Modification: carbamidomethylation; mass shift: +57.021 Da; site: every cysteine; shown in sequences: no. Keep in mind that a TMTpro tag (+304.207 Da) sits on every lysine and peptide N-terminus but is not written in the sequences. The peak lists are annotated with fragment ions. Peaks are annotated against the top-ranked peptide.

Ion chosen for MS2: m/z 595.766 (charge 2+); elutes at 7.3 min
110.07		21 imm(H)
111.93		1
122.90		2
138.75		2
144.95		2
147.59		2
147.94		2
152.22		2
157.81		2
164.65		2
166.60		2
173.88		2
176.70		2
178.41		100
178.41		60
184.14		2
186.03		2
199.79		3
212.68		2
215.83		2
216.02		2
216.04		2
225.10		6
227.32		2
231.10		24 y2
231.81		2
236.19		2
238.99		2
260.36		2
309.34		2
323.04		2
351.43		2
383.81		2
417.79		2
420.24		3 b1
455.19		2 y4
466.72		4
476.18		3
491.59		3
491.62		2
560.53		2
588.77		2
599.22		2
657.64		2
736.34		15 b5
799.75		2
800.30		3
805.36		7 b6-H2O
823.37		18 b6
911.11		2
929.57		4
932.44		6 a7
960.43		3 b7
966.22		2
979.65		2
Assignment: DGSGDSHPD - 0.95
Modifications: only the fixed ones | Formula: C41[13C]7H72N12[15N]2O21 | Share of listed intensity explained: 28% | Bond coverage: 4 of 8 | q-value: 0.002 | Measured neutral mass: 1189.517 Da | Termini: one end was not made by the enzyme

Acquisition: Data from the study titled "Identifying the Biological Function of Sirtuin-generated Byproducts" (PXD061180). The sample analysed here came from Homo sapiens. Experimental condition: strain: HCT116; material: cell lysate; extract: soluble fraction after 48-58 °C heat gradient; multiplexed treatments: water control, O-acetyl-ADP-ribose, ADP-ribose, nicotinamide, NAD, AMP (1 mM each). Proteins were subjected to digestion with trypsin. Mass spectrometer Orbitrap Fusion Lumos, fragmentation HCD.